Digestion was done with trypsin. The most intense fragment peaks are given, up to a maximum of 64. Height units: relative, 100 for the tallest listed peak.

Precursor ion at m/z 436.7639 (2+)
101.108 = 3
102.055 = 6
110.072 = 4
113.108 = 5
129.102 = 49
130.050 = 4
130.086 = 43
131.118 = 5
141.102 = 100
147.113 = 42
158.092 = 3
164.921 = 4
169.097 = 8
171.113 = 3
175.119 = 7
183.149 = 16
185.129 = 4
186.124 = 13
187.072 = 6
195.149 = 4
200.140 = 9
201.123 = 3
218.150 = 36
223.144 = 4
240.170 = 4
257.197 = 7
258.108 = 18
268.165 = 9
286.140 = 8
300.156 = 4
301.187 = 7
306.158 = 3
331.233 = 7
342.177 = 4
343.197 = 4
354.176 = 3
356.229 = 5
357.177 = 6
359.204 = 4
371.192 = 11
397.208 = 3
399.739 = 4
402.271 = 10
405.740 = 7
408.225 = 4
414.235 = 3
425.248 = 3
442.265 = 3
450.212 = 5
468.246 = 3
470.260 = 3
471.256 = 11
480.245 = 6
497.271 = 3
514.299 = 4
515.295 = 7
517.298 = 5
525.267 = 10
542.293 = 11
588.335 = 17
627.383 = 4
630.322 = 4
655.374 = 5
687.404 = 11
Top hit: KAAAEALAK
How sure: 0.98
Formula: C38H69N11O12; Calculated monoisotopic mass: 871.5127 Da; Mass error: +0.6 ppm; Bonds covered: 5 of 8
Fragment matches: 101.108 (a1+), 102.055 (imm E), 129.102 (y1-H2O+), 130.086 (y1-NH3+), 147.113 (y1+), 200.140 (b2+), 201.123 (y2-NH3+), 218.150 (y2+), 331.233 (y3+), 402.271 (y4+), 471.256 (b5+), 514.299 (a6+), 525.267 (b6-NH3+), 542.293 (b6+), 627.383 (a7+), 655.374 (b7+)